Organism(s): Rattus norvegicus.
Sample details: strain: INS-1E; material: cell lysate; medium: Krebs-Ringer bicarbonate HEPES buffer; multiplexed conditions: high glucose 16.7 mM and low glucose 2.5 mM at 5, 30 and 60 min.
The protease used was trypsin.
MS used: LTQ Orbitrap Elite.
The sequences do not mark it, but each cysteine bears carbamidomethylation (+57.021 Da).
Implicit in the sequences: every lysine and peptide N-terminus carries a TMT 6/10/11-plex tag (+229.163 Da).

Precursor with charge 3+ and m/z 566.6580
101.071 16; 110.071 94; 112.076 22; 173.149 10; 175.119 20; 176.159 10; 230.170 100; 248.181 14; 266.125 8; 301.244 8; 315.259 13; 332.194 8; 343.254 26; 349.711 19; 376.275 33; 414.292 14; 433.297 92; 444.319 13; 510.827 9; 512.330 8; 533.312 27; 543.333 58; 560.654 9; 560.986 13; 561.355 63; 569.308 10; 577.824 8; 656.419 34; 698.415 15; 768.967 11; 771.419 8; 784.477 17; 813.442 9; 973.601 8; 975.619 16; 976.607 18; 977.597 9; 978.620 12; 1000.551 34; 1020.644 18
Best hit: LAELQTDHQGK
Confidence: 99%
Mods: only the fixed ones | Chemical formula: C68[13C]8H126N18[15N]2O23 | Theoretical neutral mass: 1696.9514 Da | Intensity explained: 72% | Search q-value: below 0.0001 | Measured neutral mass: 1696.952 Da | Order not shown by the fragments: none
Fragment matches:
m/z 101.071: Q immonium
m/z 110.071: H immonium
m/z 230.170: tag ion
m/z 266.125: internal HQ
m/z 315.259: a1+
m/z 343.254: b1+
m/z 349.711: y4++
m/z 376.275: y1+
m/z 414.292: b2+
m/z 433.297: y2+
m/z 543.333: b3+
m/z 560.654: precursor-H2O+++
m/z 560.986: precursor-NH3+++
m/z 561.355: y3+
m/z 569.308: b8++
m/z 656.419: b4+
m/z 698.415: y4+
m/z 784.477: b5+
m/z 813.442: y5+
m/z 1000.551: b7+